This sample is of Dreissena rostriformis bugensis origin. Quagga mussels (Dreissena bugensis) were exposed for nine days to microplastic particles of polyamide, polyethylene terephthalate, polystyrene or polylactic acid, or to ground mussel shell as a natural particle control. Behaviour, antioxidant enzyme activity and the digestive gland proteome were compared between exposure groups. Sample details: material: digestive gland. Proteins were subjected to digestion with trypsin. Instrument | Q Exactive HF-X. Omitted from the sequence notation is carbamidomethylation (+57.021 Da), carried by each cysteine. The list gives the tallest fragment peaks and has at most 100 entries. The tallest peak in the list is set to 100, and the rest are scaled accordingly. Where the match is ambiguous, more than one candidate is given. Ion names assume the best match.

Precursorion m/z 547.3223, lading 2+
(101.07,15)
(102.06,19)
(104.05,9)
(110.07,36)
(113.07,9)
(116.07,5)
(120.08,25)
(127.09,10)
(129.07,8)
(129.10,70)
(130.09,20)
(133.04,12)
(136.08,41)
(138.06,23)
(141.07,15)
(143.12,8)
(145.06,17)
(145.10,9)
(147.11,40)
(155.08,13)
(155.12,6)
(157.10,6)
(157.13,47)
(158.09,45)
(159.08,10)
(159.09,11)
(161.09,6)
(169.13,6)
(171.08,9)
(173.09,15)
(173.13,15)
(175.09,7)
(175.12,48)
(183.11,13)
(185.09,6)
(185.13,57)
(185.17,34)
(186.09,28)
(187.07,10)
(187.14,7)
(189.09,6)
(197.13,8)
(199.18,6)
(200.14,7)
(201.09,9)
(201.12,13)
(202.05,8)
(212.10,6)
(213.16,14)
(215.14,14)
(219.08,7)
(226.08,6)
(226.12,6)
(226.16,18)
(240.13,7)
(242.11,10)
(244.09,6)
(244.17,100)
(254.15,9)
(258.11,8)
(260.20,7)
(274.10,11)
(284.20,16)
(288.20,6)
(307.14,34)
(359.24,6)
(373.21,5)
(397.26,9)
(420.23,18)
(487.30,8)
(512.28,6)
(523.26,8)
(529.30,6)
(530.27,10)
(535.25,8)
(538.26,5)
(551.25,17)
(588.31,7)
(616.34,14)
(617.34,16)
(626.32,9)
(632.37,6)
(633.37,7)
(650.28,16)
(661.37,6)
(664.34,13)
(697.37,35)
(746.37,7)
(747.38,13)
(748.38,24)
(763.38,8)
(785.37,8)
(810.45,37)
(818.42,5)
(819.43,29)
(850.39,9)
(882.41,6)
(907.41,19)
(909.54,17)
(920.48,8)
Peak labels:
147.11: y1 +K
260.20: y2 +I
397.26: y3 +H
512.28: y4 +D
626.32: y5 +N
697.37: y6 +A
810.45: y7 +L
185.13: b2 +AL
284.20: b3 +V
129.10: y1-H2O
130.09: y1-NH3
157.13: a2
110.07: imm. H
Candidates: {"ALVLANDHIK": 0.99}
Modified residues: none
Monoisotopic mass: 1092.6291 Da
Precursor mass error: +0.8 ppm
Explained intensity: 25%
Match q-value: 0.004
Source protein: Deoxynucleoside triphosphate triphosphohydrolase SAMHD1 (DPMN_171769, A0A9D4IFG0)
Position in protein: 394-403
Measured neutral mass: 1092.630 Da
Termini: one end was not made by the enzyme
Residues the ladder does not order: A1-L2